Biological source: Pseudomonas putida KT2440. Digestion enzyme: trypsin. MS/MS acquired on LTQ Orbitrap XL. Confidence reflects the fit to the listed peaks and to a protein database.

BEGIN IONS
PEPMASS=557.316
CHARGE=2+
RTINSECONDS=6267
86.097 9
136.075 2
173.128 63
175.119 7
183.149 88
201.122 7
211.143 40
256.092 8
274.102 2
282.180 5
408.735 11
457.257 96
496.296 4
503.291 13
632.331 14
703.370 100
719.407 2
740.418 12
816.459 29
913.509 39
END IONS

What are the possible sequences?
SIPIAESIQR (prob. 99%)

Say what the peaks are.
immonium L/I = 86.097, a2 = 173.128, y1 = 175.119, int IP-28 = 183.149, b2 = 201.122, int IP = 211.143, int PIA = 282.180, y7(2+) = 408.735, y8(2+) = 457.257, y4 = 503.291, y5 = 632.331, y6 = 703.370, y7 = 816.459, y8 = 913.509

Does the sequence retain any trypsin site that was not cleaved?
There are none.

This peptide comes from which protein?
Sulphite reductase hemoprotein, beta subunit (cysI, Q88KB9), residues 426 to 435.

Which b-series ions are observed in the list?
b2.

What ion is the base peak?
At m/z 703.370 the ion is y6, which denotes the last 6 residues (AESIQR), charge 1+.